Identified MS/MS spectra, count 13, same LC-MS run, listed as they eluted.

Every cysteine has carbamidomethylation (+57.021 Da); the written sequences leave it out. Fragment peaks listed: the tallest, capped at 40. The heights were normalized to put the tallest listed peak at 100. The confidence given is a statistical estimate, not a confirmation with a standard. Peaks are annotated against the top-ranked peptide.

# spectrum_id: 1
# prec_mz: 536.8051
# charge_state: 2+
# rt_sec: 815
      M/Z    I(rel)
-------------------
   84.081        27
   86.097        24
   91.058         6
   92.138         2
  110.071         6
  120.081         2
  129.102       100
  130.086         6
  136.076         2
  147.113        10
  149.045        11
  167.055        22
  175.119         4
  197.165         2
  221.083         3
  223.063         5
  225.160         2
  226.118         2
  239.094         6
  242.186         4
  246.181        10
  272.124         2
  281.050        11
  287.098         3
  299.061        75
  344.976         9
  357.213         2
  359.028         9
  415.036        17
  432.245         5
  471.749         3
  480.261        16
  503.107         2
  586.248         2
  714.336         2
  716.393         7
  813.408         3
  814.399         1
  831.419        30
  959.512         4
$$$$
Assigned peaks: 147.113 is y1, 246.181 is y2, 432.245 is y4, 716.393 is y7, 831.419 is y8, 959.512 is y9, 480.261 is y9^2, 242.186 is b2, 357.213 is b3, 129.102 is y1-H2O, 130.086 is y1-NH3, 813.408 is y8-H2O, 814.399 is y8-NH3, 471.749 is y9-NH3^2, 225.160 is b2-NH3, 287.098 is int. DGN, 84.081 is K-NH3 immonium, 86.097 is L/I immonium
Suggested sequence: IKDGNLGEVK (firm)
Calculated mass: 1071.5924 Da
Precursor mass error: +3.0 ppm
Cleavages seen: 6 of 9
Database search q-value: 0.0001
Neutral mass: 1071.596 Da

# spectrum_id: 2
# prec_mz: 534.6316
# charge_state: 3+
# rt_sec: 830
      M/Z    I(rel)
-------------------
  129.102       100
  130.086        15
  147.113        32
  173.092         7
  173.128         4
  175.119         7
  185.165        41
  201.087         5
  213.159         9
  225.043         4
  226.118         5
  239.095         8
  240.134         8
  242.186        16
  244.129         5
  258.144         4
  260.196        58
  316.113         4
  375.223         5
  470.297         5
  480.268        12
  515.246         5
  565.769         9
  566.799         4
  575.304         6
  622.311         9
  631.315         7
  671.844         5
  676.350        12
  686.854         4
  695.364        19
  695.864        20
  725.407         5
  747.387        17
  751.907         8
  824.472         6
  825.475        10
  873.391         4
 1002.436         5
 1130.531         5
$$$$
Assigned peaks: 147.113 is y1, 260.196 is y2, 375.223 is y3, 575.304 is y5, 676.350 is y6, 747.387 is y7, 566.799 is y11^2, 631.315 is y12^2, 695.364 is y13^2, 751.907 is y14^2, 213.159 is b2, 470.297 is b4, 671.844 is b13^2, 129.102 is y1-H2O, 130.086 is y1-NH3, 242.186 is y2-H2O, 622.311 is y12-H2O^2, 686.854 is y13-NH3^2, 185.165 is a2, 173.092 is int. AT, 201.087 is int. EA, 240.134 is int. KE-H2O, 244.129 is int. DK, 258.144 is int. KE, 316.113 is int. AED, 695.864 is y13^2 13C
Suggested sequence: VLKEAADKATAEDIK (firm)
Calculated mass: 1600.8672 Da
Precursor mass error: +3.6 ppm
Cleavages seen: 10 of 14
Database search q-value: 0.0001
Neutral mass: 1600.873 Da

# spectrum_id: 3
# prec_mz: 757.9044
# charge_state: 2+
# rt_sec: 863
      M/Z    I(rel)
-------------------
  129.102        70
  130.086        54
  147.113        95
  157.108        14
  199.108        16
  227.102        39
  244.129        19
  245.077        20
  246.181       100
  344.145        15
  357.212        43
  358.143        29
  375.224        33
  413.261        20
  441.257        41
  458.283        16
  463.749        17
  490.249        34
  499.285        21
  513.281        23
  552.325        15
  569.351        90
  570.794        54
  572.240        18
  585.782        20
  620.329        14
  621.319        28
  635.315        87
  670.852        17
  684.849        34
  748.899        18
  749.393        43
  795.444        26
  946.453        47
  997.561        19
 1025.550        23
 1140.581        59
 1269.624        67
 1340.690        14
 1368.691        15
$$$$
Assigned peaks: 147.113 is y1, 246.181 is y2, 375.224 is y3, 490.249 is y4, 946.453 is y8, 441.257 is b4, 569.351 is b5, 795.444 is b7, 463.749 is b8^2, 1025.550 is b9, 513.281 is b9^2, 1140.581 is b10, 570.794 is b10^2, 1269.624 is b11, 635.315 is b11^2, 1368.691 is b12, 684.849 is b12^2, 129.102 is y1-H2O, 130.086 is y1-NH3, 357.212 is y3-H2O, 1340.690 is y12-H2O, 670.852 is y12-H2O^2, 552.325 is b5-NH3, 413.261 is a4, 997.561 is a9, 748.899 is prec-H2O^2, 749.393 is prec-NH3^2, 199.108 is int. PE-CO, 227.102 is int. PE, 245.077 is int. DE, 344.145 is int. VDE, 358.143 is int. PEM, 572.240 is int. PEMVD
Suggested sequence: RANVKPEMVDEVK (firm)
Calculated mass: 1513.7923 Da
Precursor mass error: +1.3 ppm
Cleavages seen: 8 of 12
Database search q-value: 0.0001
Neutral mass: 1513.794 Da

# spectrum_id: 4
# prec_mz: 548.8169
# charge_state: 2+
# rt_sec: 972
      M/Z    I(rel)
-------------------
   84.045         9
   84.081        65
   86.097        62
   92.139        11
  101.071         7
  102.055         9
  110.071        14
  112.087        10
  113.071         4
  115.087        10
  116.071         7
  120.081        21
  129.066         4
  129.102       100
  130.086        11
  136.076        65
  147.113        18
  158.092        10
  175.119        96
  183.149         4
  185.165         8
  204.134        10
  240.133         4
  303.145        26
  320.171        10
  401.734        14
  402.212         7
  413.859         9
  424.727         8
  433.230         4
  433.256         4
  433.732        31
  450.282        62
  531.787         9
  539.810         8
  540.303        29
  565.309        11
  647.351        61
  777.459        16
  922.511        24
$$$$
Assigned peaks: 175.119 is y1, 450.282 is y3, 565.309 is y4, 777.459 is y6, 320.171 is b2, 647.351 is b5, 922.511 is b7, 158.092 is y1-NH3, 433.256 is y3-NH3, 303.145 is b2-NH3, 402.212 is b3-NH3, 539.810 is prec-H2O^2, 540.303 is prec-NH3^2, 84.081 is K-NH3 immonium, 86.097 is L/I immonium, 112.087 is R-NH3 immonium, 120.081 is F immonium, 136.076 is Y immonium
Suggested sequence: YRVIDFKR (firm)
Calculated mass: 1095.6189 Da
Precursor mass error: +0.3 ppm
Cleavages seen: 4 of 7
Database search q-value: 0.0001
Neutral mass: 1095.619 Da

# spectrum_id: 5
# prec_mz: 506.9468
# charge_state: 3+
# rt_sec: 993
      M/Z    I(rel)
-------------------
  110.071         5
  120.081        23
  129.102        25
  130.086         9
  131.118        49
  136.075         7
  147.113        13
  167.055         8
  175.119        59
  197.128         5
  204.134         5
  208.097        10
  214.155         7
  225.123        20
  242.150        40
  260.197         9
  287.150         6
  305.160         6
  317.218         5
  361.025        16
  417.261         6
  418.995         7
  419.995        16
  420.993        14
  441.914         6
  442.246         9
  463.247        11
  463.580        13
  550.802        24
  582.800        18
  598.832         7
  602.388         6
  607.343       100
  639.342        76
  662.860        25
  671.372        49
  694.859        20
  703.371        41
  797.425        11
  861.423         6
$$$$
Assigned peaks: 175.119 is y1, 861.423 is y7, 582.800 is y9^2, 639.342 is y10^2, 703.371 is y11^2, 242.150 is b2, 797.425 is y7-CH4SO, 550.802 is y9-CH4SO^2, 607.343 is y10-CH4SO^2, 671.372 is y11-CH4SO^2, 694.859 is y11-NH3^2, 225.123 is b2-NH3, 214.155 is a2, 417.261 is int. LFR, 120.081 is F immonium
Suggested sequence: IQLFRPEM[Oxidation]NAKR (good)
Calculated mass: 1517.8137 Da
Precursor mass error: +3.2 ppm
Cleavages seen: 5 of 11
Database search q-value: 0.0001
Neutral mass: 1517.819 Da

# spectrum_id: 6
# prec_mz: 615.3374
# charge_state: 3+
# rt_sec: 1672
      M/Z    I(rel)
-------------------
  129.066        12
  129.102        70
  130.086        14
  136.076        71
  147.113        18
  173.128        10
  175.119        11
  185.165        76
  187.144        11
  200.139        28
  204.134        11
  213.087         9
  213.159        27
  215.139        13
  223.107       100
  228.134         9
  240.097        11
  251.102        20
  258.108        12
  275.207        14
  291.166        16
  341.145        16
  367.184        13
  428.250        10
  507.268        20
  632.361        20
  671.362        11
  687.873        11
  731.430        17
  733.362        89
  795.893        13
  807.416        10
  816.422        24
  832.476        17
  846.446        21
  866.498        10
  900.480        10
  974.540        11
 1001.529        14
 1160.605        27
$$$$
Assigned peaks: 175.119 is y1, 507.268 is y4, 733.362 is y6, 367.184 is y6^2, 846.446 is y7, 974.540 is y8, 1160.605 is y10, 687.873 is y12^2, 816.422 is y14^2, 213.159 is b2, 807.416 is y14-H2O^2, 185.165 is a2, 428.250 is int. IGEK
Suggested sequence: VIEQTIGEKLPEGFQR (firm)
Calculated mass: 1842.9840 Da
Precursor mass error: +3.5 ppm
Cleavages seen: 8 of 15
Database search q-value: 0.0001
Neutral mass: 1842.990 Da

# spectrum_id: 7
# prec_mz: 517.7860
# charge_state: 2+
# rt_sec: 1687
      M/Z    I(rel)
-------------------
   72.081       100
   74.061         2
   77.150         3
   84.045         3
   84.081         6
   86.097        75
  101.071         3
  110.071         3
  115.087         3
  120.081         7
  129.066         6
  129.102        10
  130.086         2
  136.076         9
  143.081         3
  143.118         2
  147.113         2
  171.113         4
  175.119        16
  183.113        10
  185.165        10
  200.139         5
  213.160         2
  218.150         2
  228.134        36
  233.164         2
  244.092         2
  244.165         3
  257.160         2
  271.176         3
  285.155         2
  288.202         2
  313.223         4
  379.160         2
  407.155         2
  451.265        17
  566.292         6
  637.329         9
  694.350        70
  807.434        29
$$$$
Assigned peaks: 175.119 is y1, 288.202 is y2, 451.265 is y3, 566.292 is y4, 637.329 is y5, 694.350 is y6, 807.434 is y7, 129.066 is b2, 228.134 is b3, 271.176 is y2-NH3, 101.071 is a2, 200.139 is a3, 143.118 is int. IG-CO, 171.113 is int. IG, 185.165 is int. VI-CO, 213.160 is int. VI, 244.092 is int. GAD, 407.155 is int. GADY, 72.081 is V immonium, 86.097 is L/I immonium, 136.076 is Y immonium
Suggested sequence: AGVIGADYLR (firm)
Calculated mass: 1033.5556 Da
Precursor mass error: +1.7 ppm
Cleavages seen: 8 of 9
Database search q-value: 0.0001
Neutral mass: 1033.557 Da

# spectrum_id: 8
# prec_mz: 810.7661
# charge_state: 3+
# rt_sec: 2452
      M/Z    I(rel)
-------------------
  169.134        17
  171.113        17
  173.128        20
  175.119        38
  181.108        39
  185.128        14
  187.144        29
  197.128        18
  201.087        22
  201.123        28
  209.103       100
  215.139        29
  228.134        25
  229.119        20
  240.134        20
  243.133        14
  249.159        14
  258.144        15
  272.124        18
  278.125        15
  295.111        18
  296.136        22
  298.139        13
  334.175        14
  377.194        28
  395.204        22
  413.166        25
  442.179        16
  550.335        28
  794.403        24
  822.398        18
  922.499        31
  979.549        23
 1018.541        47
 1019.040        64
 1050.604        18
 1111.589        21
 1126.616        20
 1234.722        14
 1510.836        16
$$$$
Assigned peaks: 175.119 is y1, 550.335 is y4, 794.403 is y6, 922.499 is y7, 1050.604 is y8, 1234.722 is y10, 1510.836 is y12, 1018.541 is y17^2, 1111.589 is y19^2, 209.103 is b2, 296.136 is b3, 395.204 is b4, 278.125 is b3-H2O, 377.194 is b4-H2O, 181.108 is a2, 169.134 is int. VP-CO, 185.128 is int. AL, 197.128 is int. VP, 201.087 is int. AE, 201.123 is int. DI-CO, 229.119 is int. DI, 240.134 is int. KE-H2O, 258.144 is int. KE, 298.139 is int. PAE, 413.166 is int. PAED, 1019.040 is y17^2 13C
Suggested sequence: HASVPAEDIFEALKKEDIYVR (firm)
Calculated mass: 2429.2591 Da
Precursor mass error: +7.2 ppm
Cleavages seen: 10 of 20
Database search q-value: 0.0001
Neutral mass: 2429.276 Da

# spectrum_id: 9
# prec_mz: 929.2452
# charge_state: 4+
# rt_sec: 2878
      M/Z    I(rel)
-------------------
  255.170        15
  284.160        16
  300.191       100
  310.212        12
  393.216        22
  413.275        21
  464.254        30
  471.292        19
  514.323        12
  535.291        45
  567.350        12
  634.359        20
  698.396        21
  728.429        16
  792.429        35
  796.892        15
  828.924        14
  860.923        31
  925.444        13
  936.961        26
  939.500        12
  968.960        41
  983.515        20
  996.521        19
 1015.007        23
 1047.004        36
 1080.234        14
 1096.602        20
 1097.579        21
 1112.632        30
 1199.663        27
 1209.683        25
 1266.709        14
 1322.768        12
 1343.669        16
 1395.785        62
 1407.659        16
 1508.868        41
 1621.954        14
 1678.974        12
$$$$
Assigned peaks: 393.216 is y3, 464.254 is y4, 535.291 is y5, 634.359 is y6, 792.429 is y8, 939.500 is y9, 996.521 is y10, 1407.659 is y13, 796.892 is y15^2, 860.923 is y17^2, 925.444 is y18^2, 968.960 is y19^2, 1047.004 is y21^2, 300.191 is b3, 413.275 is b4, 514.323 is b5, 1112.632 is b10, 1199.663 is b11, 1395.785 is b13, 698.396 is b13^2, 1508.868 is b14, 1621.954 is b15, 1678.974 is b16, 471.292 is y5-CH4SO, 728.429 is y8-CH4SO, 1343.669 is y13-CH4SO, 828.924 is y17-CH4SO^2, 936.961 is y19-CH4SO^2, 1015.007 is y21-CH4SO^2, 567.350 is b6-H2O, 284.160 is int. SPV, 310.212 is int. PVI
Suggested sequence: SVLLTAEELRSPVILGVSEGAGKYM[Oxidation]TGFGTVAAM[Oxidation]VK (firm)
Calculated mass: 3712.9420 Da
Precursor mass error: +2.6 ppm
Cleavages seen: 21 of 35
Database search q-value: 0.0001
Neutral mass: 3712.952 Da

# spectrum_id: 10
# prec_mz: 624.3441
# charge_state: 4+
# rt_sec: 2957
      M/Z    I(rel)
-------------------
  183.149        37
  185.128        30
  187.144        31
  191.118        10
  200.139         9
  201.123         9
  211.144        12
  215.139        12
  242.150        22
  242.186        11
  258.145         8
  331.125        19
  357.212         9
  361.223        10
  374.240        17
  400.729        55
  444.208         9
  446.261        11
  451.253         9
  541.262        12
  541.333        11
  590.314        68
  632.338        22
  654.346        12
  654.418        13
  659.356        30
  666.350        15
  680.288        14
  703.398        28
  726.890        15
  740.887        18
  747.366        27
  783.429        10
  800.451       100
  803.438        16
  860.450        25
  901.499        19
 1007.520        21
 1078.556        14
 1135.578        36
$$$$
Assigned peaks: 374.240 is y3, 590.314 is y5, 703.398 is y6, 800.451 is y7, 400.729 is y7^2, 901.499 is y8, 451.253 is y8^2, 185.128 is b2, 541.333 is b5, 654.418 is b6, 659.356 is b12^2, 740.887 is b13^2, 242.186 is y2-H2O, 357.212 is y3-NH3, 183.149 is int. PI-CO, 187.144 is int. IT-CO, 201.123 is int. IS, 211.144 is int. PI, 215.139 is int. IT, 258.145 is int. KE, 331.125 is int. SEN, 444.208 is int. ISEN, 541.262 is int. PISEN, 654.346 is int. PISENI
Suggested sequence: LALKDLFKEGSDYITPISENIK (firm)
Calculated mass: 2493.3367 Da
Precursor mass error: +4.3 ppm
Cleavages seen: 10 of 21
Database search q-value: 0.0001
Neutral mass: 2493.347 Da

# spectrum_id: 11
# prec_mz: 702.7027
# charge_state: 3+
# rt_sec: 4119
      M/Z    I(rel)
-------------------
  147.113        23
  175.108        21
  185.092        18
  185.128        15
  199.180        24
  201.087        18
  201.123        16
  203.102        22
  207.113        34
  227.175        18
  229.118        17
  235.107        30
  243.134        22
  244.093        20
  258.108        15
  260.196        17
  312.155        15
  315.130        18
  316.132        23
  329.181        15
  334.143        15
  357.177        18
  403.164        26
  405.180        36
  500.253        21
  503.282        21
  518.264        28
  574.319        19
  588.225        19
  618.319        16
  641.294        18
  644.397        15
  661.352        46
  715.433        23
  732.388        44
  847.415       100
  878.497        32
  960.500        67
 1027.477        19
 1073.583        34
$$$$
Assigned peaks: 147.113 is y1, 260.196 is y2, 503.282 is y4, 574.319 is y5, 661.352 is y6, 732.388 is y7, 847.415 is y8, 960.500 is y9, 1073.583 is y10, 203.102 is b2, 334.143 is b3, 405.180 is b4, 518.264 is b5, 185.092 is b2-H2O, 316.132 is b3-H2O, 500.253 is b5-H2O, 175.108 is a2, 185.128 is int. AI, 199.180 is int. IL-CO, 201.123 is int. ID-CO, 227.175 is int. IL, 229.118 is int. ID, 243.134 is int. LE, 244.093 is int. NE, 315.130 is int. ANE, 403.164 is int. LEC
Suggested sequence: TTMAILECILIDASANEIK (firm)
Calculated mass: 2105.0748 Da
Precursor mass error: +5.4 ppm
Cleavages seen: 13 of 18
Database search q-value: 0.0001
Neutral mass: 2105.086 Da
Looks chimeric with: AEGVLVGISSGAALYAAIELAK, charge 3, m/z 701.73; its peaks: 201.087 is b2, 258.108 is b3, 357.177 is b4, 644.397 is y6, 715.433 is y7, 878.497 is y8

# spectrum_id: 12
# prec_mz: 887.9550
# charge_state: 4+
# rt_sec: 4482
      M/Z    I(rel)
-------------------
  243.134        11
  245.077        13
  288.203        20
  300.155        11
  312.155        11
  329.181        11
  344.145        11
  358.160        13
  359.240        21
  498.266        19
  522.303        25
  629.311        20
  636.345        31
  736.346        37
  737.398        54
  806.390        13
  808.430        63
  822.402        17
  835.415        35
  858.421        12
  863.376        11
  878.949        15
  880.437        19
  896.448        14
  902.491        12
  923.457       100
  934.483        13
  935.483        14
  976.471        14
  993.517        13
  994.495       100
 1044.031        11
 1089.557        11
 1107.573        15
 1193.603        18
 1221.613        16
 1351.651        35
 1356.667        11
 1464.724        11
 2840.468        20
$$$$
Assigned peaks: 288.203 is y2, 359.240 is y3, 522.303 is y4, 636.345 is y5, 737.398 is y6, 808.430 is y7, 923.457 is y8, 994.495 is y9, 1107.573 is y10, 1351.651 is y12, 1464.724 is y13, 896.448 is b7, 498.266 is b8^2, 629.311 is b10^2, 822.402 is b14^2, 878.949 is b15^2, 935.483 is b16^2, 1221.613 is b21^2, 976.471 is y9-H2O, 1089.557 is y10-H2O, 243.134 is int. LE, 245.077 is int. ED, 300.155 is int. DLA, 329.181 is int. LNT, 344.145 is int. DLD, 358.160 is int. LED
Suggested sequence: M[Oxidation]KKYETVVFDLDGTLLNTLEDLADATNYALR (firm)
Calculated mass: 3547.7756 Da
Precursor mass error: +4.3 ppm
Cleavages seen: 17 of 30
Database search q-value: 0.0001
Neutral mass: 3547.791 Da

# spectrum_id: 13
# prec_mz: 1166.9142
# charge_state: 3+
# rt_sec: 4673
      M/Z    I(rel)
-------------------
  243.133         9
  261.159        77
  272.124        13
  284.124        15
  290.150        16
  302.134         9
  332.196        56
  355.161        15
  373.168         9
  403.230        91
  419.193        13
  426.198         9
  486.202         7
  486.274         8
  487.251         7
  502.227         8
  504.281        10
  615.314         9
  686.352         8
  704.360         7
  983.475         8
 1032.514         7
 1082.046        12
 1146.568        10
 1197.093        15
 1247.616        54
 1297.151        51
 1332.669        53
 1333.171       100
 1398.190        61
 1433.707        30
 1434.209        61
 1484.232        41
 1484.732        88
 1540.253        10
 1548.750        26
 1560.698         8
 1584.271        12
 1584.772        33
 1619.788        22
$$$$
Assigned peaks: 1032.514 is y17^2, 1082.046 is y18^2, 1146.568 is y19^2, 1197.093 is y20^2, 1247.616 is y21^2, 1297.151 is y22^2, 1332.669 is y23^2, 1398.190 is y24^2, 1433.707 is y25^2, 1484.232 is y26^2, 1584.271 is y28^2, 1619.788 is y29^2, 261.159 is b2, 332.196 is b3, 403.230 is b4, 704.360 is b7, 1548.750 is b28^2, 615.314 is b6-H2O, 686.352 is b7-H2O, 1540.253 is b28-NH3^2, 272.124 is int. AAE, 284.124 is int. AET-H2O, 290.150 is int. FAA, 302.134 is int. AET, 419.193 is int. FAAE, 1333.171 is y23^2 13C, 1434.209 is y25^2 13C, 1484.732 is y26^2 13C, 1584.772 is y28^2 13C
Suggested sequence: LFAAETAMAVTTEVVQLFGGYGYIREYDVER (good)
Calculated mass: 3497.7177 Da
Precursor mass error: +0.9 ppm
Cleavages seen: 14 of 30
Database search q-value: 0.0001
Neutral mass: 3497.721 Da

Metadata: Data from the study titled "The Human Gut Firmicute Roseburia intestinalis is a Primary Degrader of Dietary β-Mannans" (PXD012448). Organism of origin: Roseburia intestinalis L1-82. Conditions of this sample: strain: L1-82; genome: PRJNA30005; medium: YCFA with 0.5% glucose; time: mid-exponential phase. Digestion enzyme: trypsin. The fragmentation method was HCD, and the measurements were made on Q Exactive.